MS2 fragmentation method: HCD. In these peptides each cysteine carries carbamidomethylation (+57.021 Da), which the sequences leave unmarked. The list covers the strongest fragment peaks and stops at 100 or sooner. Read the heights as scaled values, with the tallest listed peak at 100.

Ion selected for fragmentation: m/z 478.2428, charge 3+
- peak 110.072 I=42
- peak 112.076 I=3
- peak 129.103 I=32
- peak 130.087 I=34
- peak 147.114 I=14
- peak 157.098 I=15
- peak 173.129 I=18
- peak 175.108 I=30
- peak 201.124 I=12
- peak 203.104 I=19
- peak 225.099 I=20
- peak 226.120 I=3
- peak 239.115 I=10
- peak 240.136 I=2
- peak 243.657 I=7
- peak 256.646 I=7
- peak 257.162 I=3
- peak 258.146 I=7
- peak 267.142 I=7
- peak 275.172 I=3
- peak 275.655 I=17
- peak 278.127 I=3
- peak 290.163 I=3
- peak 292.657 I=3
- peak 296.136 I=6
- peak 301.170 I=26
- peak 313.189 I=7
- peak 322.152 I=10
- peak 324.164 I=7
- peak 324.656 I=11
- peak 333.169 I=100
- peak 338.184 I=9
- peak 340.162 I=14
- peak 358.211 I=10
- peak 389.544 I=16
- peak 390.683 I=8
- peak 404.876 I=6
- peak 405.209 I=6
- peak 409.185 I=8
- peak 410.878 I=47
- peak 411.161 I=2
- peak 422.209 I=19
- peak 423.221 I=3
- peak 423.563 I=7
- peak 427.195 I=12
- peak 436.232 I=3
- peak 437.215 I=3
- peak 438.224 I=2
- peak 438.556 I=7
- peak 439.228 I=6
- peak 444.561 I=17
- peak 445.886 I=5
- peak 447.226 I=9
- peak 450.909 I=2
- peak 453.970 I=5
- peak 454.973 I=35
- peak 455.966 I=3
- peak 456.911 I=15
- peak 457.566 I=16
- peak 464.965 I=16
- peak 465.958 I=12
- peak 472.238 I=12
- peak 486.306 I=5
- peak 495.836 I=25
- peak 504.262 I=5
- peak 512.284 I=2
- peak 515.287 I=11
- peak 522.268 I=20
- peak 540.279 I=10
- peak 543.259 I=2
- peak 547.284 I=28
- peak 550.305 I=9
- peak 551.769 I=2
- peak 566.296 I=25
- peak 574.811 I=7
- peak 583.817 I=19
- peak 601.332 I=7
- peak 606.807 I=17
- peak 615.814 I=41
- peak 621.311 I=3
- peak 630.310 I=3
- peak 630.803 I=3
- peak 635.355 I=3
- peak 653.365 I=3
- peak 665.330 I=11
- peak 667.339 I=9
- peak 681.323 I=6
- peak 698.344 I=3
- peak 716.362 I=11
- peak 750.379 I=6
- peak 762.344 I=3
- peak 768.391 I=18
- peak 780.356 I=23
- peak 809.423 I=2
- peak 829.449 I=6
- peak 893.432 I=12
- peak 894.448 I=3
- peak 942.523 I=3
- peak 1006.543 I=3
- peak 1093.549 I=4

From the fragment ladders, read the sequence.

With a charge of 3+, the precursor at m/z 478.2428 amounts to 1431.707 Da as a neutral molecule.

Starting from water plus a proton (19.018), the y series reads from the C-terminus:
y1 147.114: +128.096 = K
y2 275.172: +128.058 = Q
y3 422.209: +147.037 = M(+15.99)
y4 550.305: +128.096 = K
y5 665.330: +115.025 = D
y6 780.356: +115.026 = D
From the final y ion to the whole peptide (MH+): 652.36 = a gap, left open

Reading the b ions from the N-terminus, with a proton (1.007) as the start:
b2 203.104: +202.097 = maybe A + M, or T + T; order not shown
b3 340.162: +137.058 = H
b4 427.195: +87.033 = S
b5 540.279: +113.084 = L/I
b6 653.365: +113.086 = L/I
b7 768.391: +115.026 = D

Result: <gap 202.097>HSLLDDKM[Oxidation]QK, incomplete where a mass is shown. Any L could be I.

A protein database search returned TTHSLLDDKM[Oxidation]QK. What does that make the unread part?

202.097 = TT (calculated 202.095)
Calculated mass 1431.703 Da; observed 1431.707 Da.

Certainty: 0.99
Peak annotations:
147.114	y1
275.172	y2
422.209	y3
550.305	y4
275.655	y4 2+
665.330	y5
333.169	y5 2+
780.356	y6
390.683	y6 2+
447.226	y7 2+
547.284	y9 2+
615.814	y10 2+
410.878	y10 3+
444.561	y11 3+
203.104	b2
340.162	b3
427.195	b4
540.279	b5
653.365	b6
768.391	b7
129.103	y1-H2O
130.087	y1-NH3
257.162	y2-H2O
258.146	y2-NH3
358.211	y3-CH4SO
486.306	y4-CH4SO
243.657	y4-CH4SO 2+
267.142	y4-NH3 2+
601.332	y5-CH4SO
301.170	y5-CH4SO 2+
324.164	y5-H2O 2+
324.656	y5-NH3 2+
716.362	y6-CH4SO
762.344	y6-H2O
829.449	y7-CH4SO
438.224	y7-H2O 2+
942.523	y8-CH4SO
515.287	y9-CH4SO 2+
583.817	y10-CH4SO 2+
606.807	y10-H2O 2+
322.152	b3-H2O
409.185	b4-H2O
522.268	b5-H2O
635.355	b6-H2O
750.379	b7-H2O
175.108	a2
512.284	a5
456.911	prec-CH4SO 3+
472.238	prec-H2O 3+
173.129	int. SL-CO
201.124	int. SL
225.099	int. HS
239.115	int. TH
338.184	int. HSL
439.228	int. THSL
110.072	immonium H